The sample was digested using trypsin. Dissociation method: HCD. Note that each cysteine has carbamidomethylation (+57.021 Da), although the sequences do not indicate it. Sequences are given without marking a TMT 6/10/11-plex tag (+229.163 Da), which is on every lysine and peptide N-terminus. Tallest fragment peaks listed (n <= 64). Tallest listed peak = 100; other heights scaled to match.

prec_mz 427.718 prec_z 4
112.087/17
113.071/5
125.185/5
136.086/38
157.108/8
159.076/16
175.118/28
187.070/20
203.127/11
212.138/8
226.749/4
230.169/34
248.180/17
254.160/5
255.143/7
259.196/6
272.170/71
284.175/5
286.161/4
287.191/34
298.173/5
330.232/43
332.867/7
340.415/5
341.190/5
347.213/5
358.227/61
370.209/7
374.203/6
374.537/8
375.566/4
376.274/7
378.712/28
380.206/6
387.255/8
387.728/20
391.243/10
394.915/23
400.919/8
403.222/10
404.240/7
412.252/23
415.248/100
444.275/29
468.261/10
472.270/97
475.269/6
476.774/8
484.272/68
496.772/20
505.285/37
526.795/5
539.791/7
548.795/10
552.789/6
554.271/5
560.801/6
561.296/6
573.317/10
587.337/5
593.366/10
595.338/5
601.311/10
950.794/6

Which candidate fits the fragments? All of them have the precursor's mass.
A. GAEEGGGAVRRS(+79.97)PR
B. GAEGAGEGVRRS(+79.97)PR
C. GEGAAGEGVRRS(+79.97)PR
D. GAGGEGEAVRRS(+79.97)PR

D; GAGGEGEAVRRS(+79.97)PR. b and y ions with a match: 4 for A, 4 for B, 3 for C and 8 for D.

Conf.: secure
Matched peaks:
  415.248 b_3
  472.270 b_4
  272.170 y_2
  358.227 b_2
  330.232 a_2
  505.285 y_9-H3PO4 2+
  230.169 whole tag
  287.191 b_1
  444.275 a_4
  175.118 y_1
  412.252 y_7-H3PO4 2+
  187.070 int GE
  112.087 imm. R-NH3
  159.076 int GE-CO
  403.222 p-H3PO4 4+
  573.317 a_5
  601.311 b_5
  476.774 y_8-H3PO4 2+
  387.255 a_3
  157.108 y_1-H2O
  255.143 y_2-NH3
  259.196 a_1
  341.190 y_3-H3PO4
  554.271 y_9 2+
  254.160 y_2-H2O